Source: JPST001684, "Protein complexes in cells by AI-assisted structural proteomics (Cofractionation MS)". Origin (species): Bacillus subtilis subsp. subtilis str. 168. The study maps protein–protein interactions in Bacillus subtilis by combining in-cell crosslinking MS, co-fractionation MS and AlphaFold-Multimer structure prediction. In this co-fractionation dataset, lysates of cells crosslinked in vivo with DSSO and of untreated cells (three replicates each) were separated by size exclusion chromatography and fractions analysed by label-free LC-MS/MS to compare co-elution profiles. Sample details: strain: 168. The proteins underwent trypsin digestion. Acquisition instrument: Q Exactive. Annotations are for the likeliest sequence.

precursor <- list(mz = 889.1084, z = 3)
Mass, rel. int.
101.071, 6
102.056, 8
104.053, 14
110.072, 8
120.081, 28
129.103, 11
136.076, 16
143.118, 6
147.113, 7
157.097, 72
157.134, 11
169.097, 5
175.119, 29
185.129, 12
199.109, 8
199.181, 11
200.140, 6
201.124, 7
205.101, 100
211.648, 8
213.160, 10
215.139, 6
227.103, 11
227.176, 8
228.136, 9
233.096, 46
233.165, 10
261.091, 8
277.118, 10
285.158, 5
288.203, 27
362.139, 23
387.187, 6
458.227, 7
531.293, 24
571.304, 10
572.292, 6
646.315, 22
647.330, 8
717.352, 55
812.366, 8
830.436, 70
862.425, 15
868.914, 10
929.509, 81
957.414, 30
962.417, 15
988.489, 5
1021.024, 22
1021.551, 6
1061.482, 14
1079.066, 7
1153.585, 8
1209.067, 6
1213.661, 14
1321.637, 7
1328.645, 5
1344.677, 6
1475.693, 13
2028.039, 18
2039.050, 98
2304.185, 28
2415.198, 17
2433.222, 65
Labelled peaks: 175.119 [y1+]; 531.293 [y4+]; 646.315 [y5+]; 717.352 [y6+]; 830.436 [y7+]; 929.509 [y8+]; 1213.661 [y11+]; 1344.677 [y12+]; 2028.039 [y18+]; 1079.066 [y19++]; 2304.185 [y20+]; 2433.222 [y21+]; 233.096 [b2+]; 362.139 [b3+]; 957.414 [b7+]; 1321.637 [b11+]; 812.366 [b14++]; 868.914 [b15++]; 2415.198 [y21-H2O+]; 205.101 [a2+]; 157.134 [int. LA-CO]; 185.129 [int. LA]; 200.140 [int. NI-CO]; 213.160 [int. IV]; 228.136 [int. NI]; 261.091 [int. ME]; 277.118 [int. EF]; 285.158 [int. GNI]; 102.056 [imm(E)]; 104.053 [imm(M)]; 120.081 [imm(F)]; 136.076 [imm(Y)]
Candidates, best first:
#1 TMEFEYRPGPIMGNIVLADEINR: 0.99
PTMs: none; Theoretical neutral mass: 2664.3040 Da; Precursor error: -0.2 ppm; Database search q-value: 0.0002; Organism: Bacillus subtilis; Precursor neutral mass: 2664.303 Da; Residues whose order the peaks leave open: T1-M2, Y6-R7, P8-I11, G13-N14, E20-N22